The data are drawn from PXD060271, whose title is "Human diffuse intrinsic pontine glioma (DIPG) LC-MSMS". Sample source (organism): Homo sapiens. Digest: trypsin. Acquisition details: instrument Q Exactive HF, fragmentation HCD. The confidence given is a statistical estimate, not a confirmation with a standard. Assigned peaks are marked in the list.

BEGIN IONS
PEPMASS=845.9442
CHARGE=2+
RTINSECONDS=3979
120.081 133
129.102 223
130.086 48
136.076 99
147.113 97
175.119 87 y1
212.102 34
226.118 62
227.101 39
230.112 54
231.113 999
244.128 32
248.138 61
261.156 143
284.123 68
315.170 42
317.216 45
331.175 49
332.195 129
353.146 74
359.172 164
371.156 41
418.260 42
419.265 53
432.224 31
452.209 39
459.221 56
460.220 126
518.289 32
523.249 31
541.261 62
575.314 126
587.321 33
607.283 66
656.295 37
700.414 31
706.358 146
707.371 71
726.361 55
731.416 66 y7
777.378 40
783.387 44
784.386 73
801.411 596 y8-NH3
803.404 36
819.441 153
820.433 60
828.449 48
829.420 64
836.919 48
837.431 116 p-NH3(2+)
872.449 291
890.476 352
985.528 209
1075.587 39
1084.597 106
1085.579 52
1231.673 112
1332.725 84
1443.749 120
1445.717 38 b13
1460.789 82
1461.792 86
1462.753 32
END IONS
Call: KETNLC(pam)LSADVSLAR
Confidence in the match: 15%
Alternatives: ELRVQQMVSMGIGNK at M+1, 15%
The fragments do not clearly separate these candidates.
Measured neutral mass: 1689.874 Da